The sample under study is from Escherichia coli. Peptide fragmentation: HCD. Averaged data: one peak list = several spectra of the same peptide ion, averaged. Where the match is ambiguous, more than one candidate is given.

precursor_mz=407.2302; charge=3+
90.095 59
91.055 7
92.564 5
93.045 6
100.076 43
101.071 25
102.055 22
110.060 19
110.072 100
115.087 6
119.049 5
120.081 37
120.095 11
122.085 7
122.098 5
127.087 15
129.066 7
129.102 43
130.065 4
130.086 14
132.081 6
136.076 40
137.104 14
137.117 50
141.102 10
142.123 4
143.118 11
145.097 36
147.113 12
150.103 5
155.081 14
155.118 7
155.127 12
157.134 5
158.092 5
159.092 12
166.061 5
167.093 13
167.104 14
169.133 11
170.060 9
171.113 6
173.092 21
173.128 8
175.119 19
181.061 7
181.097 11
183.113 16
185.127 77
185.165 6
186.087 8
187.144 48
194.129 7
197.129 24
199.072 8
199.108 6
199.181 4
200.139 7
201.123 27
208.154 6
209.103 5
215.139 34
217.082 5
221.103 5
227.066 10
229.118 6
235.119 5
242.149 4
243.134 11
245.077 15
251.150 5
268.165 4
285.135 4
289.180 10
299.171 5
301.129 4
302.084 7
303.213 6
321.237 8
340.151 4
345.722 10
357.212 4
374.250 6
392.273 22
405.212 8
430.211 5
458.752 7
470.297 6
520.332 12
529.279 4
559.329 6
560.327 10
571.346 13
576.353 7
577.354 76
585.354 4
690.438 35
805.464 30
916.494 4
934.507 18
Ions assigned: immonium Q at 101.071 | immonium E at 102.055 | a2 at 145.097 | b2-H2O at 155.081 | b2 at 173.092 | y1 at 185.127 | b3-H2O at 268.165 | y5^2+ at 289.180 | internal-LGQ at 299.171 | y2 at 321.237 | y6^2+ at 345.722 | y3 at 392.273 | y8-H2O^2+ at 458.752 | y4 at 520.332 | y5-NH3 at 560.327 | y5 at 577.354 | y6 at 690.438 | y7 at 805.464 | y8-H2O at 916.494 | y8 at 934.507
Rank 1: ATLEDLGQAK(+8.01)R(+10.01)
Probability correct: 99%
Modified residues: a heavy SILAC label on K10 and a heavy SILAC label on R11
Calculated mass: 1218.6687 Da
Share of listed intensity explained: 30%
Cleavages seen: 9 of 10
Species: Escherichia coli